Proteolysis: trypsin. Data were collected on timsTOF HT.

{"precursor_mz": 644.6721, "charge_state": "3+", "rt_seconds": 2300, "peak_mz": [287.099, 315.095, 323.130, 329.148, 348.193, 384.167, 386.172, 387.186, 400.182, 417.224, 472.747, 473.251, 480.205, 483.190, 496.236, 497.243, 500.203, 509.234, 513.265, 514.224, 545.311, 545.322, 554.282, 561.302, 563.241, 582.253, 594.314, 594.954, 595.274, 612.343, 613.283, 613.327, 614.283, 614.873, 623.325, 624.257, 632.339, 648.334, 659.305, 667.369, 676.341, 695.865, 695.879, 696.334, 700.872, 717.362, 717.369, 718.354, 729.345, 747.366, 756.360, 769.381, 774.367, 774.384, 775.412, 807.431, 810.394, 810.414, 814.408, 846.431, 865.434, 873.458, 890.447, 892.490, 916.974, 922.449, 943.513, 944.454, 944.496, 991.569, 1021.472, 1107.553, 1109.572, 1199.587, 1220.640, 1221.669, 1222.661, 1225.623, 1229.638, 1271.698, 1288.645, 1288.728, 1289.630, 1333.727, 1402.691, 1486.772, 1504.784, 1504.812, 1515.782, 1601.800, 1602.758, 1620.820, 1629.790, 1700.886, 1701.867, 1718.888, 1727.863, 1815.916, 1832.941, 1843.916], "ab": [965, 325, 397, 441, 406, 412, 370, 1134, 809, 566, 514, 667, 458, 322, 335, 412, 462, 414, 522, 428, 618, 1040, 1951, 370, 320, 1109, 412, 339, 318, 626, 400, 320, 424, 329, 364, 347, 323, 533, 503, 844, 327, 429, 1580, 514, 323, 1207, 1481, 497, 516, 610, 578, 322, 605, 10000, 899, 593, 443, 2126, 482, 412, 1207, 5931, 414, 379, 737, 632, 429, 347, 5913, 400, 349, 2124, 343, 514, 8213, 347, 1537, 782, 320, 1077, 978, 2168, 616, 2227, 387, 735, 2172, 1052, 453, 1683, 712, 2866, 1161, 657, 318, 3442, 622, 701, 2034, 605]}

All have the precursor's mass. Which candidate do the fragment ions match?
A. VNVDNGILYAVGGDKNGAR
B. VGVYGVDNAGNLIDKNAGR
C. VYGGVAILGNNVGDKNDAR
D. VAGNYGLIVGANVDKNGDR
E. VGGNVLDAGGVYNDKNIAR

The answer is A, VNVDNGILYAVGGDKNGAR. Totals of matched b and y ions: 19 for A, 6 for B, 3 for C, 2 for D and 3 for E.

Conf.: secure
Assignments: 287.10 -> int DNG; 329.15 -> int NVD; 348.19 -> int LYA; 400.18 -> int DNGI; 417.22 -> y4; 472.75 -> y10 2+; 545.31 -> y5; 554.28 -> y11 2+; 582.25 -> b6-NH3; 667.37 -> y13 2+; 695.88 -> y14 2+; 717.36 -> y7; 774.38 -> y8; 807.43 -> b8-H2O; 810.41 -> y16 2+; 873.46 -> y9; 916.97 -> y18 2+; 944.50 -> y10; 1107.55 -> y11; 1220.64 -> y12; 1333.73 -> y13; 1486.77 -> y15-H2O; 1504.78 -> y15; 1515.78 -> b15; 1601.80 -> y16-H2O; 1700.89 -> y17-H2O; 1701.87 -> y17-NH3; 1718.89 -> y17; 1815.92 -> y18-NH3; 1832.94 -> y18